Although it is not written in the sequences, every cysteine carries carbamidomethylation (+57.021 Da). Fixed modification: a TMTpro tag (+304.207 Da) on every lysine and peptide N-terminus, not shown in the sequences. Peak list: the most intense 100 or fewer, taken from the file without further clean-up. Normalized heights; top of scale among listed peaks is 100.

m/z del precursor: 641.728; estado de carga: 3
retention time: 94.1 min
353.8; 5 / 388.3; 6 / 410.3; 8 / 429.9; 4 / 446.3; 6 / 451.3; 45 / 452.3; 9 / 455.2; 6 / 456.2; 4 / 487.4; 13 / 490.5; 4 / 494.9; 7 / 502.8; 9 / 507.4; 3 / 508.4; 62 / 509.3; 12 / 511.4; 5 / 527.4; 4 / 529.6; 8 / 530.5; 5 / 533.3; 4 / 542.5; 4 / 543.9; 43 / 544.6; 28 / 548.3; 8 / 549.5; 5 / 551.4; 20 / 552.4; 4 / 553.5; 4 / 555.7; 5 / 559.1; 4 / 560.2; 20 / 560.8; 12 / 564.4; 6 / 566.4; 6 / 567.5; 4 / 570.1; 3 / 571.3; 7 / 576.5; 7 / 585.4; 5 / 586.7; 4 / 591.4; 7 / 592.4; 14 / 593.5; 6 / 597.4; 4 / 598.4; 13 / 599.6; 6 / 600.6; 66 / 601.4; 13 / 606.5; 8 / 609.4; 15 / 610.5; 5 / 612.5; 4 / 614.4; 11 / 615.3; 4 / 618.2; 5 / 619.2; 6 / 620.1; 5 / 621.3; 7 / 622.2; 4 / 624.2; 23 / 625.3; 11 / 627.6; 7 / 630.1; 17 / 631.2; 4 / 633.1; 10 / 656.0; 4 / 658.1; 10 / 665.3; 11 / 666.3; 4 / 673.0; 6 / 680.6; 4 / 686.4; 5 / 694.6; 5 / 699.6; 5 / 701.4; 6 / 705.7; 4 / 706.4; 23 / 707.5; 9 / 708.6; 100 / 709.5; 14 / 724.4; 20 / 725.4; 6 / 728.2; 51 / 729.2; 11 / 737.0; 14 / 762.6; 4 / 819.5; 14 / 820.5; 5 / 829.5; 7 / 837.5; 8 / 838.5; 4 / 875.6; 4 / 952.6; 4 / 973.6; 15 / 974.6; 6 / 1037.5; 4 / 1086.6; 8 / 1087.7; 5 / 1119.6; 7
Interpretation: VLIVEDIIDTGK - firm, 99%
Chemical formula: C75[13C]14H153N15[15N]4O26
Explained intensity: 51%
Cleavage: one end was not made by the enzyme
Residues whose order the peaks leave open: V1-E5
Ion assignments:
451.3	y1
452.3	y1 13C
487.4	b6^2
508.4	y2
509.3	y2 13C
533.3	y7^2
543.9	b7^2
600.6	b8^2
609.4	y3
610.5	y3 13C
658.1	b9^2
706.4	y4-H2O
707.5	y4-H2O 13C
708.6	b10^2
724.4	y4
725.4	y4 13C
728.2	b11-H2O^2
737.0	b11^2
819.5	y5-H2O
837.5	y5
838.5	y5 13C
973.6	b6
974.6	b6 13C
1086.6	b7
1087.7	b7 13C

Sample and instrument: The sample was obtained from Homo sapiens. Retina punches were lysed in SDS/TEAB by bead beating and sonication, then S-Trap trypsin digested and TMTpro 16-plex labelled. The mixture was split into 20 online high-pH fractions, then run on low-pH 140-min RP LC on an Orbitrap Eclipse with SPS-MS3. Experimental condition: material: retina (macular punch inferior to fovea); mixed in multiplex: post-mortem interval 12 h and 18 h, 7 donors; fraction: high pH fraction 27% acetonitrile. For digestion, trypsin was used. Precursors were fragmented using CID; instrument: Orbitrap Eclipse. The fragment scans are low resolution (about ±0.5 m/z).